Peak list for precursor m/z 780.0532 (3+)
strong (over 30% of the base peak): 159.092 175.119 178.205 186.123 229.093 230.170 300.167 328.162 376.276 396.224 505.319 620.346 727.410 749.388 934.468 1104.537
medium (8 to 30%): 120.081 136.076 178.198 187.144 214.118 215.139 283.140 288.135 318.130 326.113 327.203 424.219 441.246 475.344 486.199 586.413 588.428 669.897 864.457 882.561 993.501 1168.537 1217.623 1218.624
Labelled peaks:
  376.276 y1+
  505.319 y2+
  620.346 y3+
  749.388 y4+
  934.468 y6+
  1168.537 y8+
  229.093 b3+
  328.162 b4+
  441.246 b5+
  1104.537 y8-CH4SO+
  1217.623 y9-CH4SO+
  424.219 b5-NH3+
  300.167 a4+
  186.123 internal-NV-CO
  187.144 internal-IT-CO
  214.118 internal-NV
  215.139 internal-IT
  288.135 internal-TW
  318.130 internal-TDT
  327.203 internal-NVL
  159.092 imm W
  230.170 tag ion
  1218.624 y9-CH4SO+ iso1
Leading candidate: GGNVLITDTWISM[Oxidation]GQEDEK[TMT6plex]
How sure: confident
Theoretical neutral mass: 2337.1361 Da; Precursor error: +0.7 ppm; Intensity explained: 69%; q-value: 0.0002; Observed mass: 2337.138 Da; Residues the ladder does not order: G1-N3, I6-I11, S12-M13, G14-Q15

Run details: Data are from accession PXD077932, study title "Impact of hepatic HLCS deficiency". The origin of the sample is Mus musculus. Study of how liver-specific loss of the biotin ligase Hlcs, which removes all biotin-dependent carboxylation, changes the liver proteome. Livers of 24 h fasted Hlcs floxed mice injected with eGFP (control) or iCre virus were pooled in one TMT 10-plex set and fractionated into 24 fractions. Experimental condition: run type: fraction series; material: liver; genotype: Hlcs floxed; time: 24 h fasted; tmt mix: eGFP-injected control and iCre-injected Hlcs liver knockout; fraction: 19. Enzymatic digestion was performed using trypsin. MS/MS on Orbitrap Fusion Lumos, fragmentation by HCD.